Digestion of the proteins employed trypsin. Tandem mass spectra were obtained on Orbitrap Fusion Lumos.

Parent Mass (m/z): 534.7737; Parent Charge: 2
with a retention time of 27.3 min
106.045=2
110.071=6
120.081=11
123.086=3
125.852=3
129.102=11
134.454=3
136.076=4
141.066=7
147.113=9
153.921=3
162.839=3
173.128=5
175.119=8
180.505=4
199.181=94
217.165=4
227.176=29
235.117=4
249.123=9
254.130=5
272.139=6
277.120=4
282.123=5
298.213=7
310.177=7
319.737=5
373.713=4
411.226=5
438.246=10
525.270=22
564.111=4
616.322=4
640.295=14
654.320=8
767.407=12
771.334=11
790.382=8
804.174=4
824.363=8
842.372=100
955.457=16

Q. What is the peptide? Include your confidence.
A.
1) LIAMDGGTYK - 99%

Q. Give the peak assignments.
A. 147.113 is y_1, 310.177 is y_2, 411.226 is y_3, 525.270 is y_5, 640.295 is y_6, 771.334 is y_7, 842.372 is y_8, 955.457 is y_9, 227.176 is b_2, 298.213 is b_3, 129.102 is y_1-H2O, 254.130 is y_5-H2O^2+, 824.363 is y_8-H2O, 199.181 is a_2, 136.076 is imm Y

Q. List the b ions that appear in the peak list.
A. b2 and b3.

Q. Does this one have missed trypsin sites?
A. The peptide contains none.

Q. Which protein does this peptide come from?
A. Candidate beta-glycosidase Glycoside hydrolase family 16 (Fjoh_3867, A5FD36), residues 134 to 143.